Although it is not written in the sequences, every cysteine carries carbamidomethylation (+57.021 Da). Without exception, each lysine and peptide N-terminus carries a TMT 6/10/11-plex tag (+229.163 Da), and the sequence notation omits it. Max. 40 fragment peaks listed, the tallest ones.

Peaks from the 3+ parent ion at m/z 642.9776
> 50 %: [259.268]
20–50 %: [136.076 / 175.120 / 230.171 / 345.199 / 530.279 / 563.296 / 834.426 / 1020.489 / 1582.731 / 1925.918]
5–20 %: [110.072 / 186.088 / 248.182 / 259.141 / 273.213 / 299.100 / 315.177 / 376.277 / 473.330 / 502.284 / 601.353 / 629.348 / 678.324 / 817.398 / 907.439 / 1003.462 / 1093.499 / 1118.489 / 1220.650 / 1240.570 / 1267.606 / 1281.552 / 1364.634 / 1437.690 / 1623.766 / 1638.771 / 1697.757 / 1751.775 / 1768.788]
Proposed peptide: N(deam)GQVYDADRDTWTR, very high, 99%
Elemental formula: C79[13C]4H124N23[15N]O29
Monoisotopic mass: 1925.9071 Da
Mass error: +2.0 ppm
Bonds covered: 8 of 13
From protein: Fe(3+)-citrate-binding protein YfmC (yfmC, O34348)
Residues: 281-294
Species: Bacillus subtilis
Measured neutral mass: 1925.911 Da
Ion assignments:
y1: 175.120
y4: 563.296
y5: 678.324
y6: 834.426
y8: 1020.489
y13: 1582.731
b1: 345.199
b3: 530.279
b4: 629.348
b6: 907.439
b8: 1093.499
b10: 1364.634
y2-NH3: 259.141
y6-NH3: 817.398
y8-NH3: 1003.462
y9-NH3: 1118.489
y10-NH3: 1281.552
a3: 502.284
a4: 601.353
internal-GQ: 186.088
imm Y: 136.076
cleaved tag: 230.171

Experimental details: The biological source of the sample is Bacillus subtilis PY79. The digestion used trypsin. Acquired on Orbitrap Fusion.